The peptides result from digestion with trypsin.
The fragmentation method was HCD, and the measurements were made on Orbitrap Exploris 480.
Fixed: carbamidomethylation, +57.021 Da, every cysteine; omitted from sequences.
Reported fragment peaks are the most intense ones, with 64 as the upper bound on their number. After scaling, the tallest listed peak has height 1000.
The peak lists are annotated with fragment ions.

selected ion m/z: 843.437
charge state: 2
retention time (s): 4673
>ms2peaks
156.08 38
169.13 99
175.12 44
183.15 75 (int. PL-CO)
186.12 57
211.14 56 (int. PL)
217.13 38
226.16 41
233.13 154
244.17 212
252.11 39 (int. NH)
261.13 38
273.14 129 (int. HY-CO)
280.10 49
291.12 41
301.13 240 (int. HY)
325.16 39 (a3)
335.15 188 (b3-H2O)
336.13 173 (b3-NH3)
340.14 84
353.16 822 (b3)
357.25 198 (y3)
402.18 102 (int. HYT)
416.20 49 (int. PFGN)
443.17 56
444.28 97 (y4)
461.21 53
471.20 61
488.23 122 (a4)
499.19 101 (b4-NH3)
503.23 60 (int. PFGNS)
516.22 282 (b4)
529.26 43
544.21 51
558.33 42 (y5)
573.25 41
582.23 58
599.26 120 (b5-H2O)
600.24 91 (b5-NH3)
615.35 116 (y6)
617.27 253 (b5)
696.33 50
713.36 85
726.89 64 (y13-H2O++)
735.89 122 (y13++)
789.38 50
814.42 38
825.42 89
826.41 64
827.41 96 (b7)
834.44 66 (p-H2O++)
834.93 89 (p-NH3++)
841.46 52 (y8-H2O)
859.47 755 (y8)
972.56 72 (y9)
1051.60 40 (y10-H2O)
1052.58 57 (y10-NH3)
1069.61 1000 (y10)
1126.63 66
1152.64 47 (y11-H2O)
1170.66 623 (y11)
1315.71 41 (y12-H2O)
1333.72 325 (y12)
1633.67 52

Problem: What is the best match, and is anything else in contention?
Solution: TNHYTPLPFGNSPLK (95%)

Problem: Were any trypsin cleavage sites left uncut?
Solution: No, none.

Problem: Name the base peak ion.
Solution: m/z 1069.61 = y10; the last 10 residues (PLPFGNSPLK), charge 1+.